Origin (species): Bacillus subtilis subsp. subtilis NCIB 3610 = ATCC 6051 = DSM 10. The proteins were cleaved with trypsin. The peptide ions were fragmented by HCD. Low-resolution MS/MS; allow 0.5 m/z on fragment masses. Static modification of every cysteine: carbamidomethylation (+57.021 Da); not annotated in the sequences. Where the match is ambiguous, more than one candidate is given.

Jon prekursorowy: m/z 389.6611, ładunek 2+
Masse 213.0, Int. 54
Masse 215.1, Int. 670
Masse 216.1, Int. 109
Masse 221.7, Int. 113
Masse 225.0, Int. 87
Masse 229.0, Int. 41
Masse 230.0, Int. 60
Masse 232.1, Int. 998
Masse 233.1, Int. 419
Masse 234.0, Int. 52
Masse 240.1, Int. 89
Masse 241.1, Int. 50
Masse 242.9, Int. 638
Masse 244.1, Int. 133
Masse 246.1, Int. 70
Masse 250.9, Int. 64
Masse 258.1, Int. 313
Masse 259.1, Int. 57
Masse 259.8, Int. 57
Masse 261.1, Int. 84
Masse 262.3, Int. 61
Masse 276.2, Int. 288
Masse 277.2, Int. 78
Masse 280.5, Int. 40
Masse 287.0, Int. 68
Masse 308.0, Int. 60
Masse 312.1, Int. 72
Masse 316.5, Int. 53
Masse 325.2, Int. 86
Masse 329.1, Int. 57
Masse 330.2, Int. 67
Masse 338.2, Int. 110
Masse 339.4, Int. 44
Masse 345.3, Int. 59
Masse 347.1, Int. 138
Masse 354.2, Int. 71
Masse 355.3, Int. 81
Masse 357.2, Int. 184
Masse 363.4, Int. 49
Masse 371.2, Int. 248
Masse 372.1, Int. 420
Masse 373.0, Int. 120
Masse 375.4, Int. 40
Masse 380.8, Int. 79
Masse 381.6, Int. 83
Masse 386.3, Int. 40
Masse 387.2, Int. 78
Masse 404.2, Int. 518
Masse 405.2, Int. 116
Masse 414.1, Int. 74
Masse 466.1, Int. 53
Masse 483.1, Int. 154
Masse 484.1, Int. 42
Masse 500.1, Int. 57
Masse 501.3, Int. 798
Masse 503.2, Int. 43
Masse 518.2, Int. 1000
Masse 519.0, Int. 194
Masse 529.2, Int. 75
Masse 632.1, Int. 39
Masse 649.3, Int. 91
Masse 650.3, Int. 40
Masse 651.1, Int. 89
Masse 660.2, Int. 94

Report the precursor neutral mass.
The neutral mass is 777.308 Da, from (m/z − 1.00728) × 2.

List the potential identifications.
#1 EMNGDGR [very strong]

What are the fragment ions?
y2-NH3 at 215.1 | y2 at 232.1 | b2 at 261.1 | y6^2 at 325.2 | y3-NH3 at 330.2 | a3 or y3 at 347.1 | y4 at 404.2 | y4 13C at 405.2 | b4-H2O at 414.1 | y5 at 518.2 | y5 13C at 519.0 | b5-H2O at 529.2 | y6 at 649.3 | y6 13C at 650.3

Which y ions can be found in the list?
y2, y4, y5 and y6.